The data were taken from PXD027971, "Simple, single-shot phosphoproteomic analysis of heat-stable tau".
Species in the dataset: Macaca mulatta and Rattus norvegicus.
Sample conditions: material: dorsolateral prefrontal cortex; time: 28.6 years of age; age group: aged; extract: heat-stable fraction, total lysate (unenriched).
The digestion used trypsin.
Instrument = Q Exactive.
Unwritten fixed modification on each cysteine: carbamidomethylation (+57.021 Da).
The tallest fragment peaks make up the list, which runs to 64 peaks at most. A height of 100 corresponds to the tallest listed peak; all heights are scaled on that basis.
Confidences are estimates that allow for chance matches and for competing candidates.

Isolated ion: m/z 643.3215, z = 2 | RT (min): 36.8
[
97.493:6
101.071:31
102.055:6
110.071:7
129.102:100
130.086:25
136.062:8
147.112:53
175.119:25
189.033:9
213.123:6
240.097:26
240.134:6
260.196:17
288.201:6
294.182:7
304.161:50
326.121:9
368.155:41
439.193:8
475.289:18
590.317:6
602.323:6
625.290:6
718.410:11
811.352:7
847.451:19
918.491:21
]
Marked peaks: 147.112 (y1+); 260.196 (y2+); 475.289 (y4+); 590.317 (y5+); 718.410 (y6+); 847.451 (y7+); 918.491 (y8+); 240.097 (b2+); 368.155 (b3+); 439.193 (b4+); 811.352 (b7+); 129.102 (y1-H2O+); 130.086 (y1-NH3+); 101.071 (imm Q); 102.055 (imm E)
Rank 1: (pyro)-QQQAEKDSQIK
P(correct): 0.99
PTMs: cyclisation to pyroglutamate on the N-terminus
Calculated mass: 1284.6310 Da
Error: -2.0 ppm
Matched intensity: 72%
Backbone bonds with an ion: 8 of 10
Source protein: Ras GTPase-activating protein SynGAP (SYNGAP1, I2CYX4)
Protein positions: 1250-1260
Taxon: Macaca mulatta
Precursor neutral mass: 1284.628 Da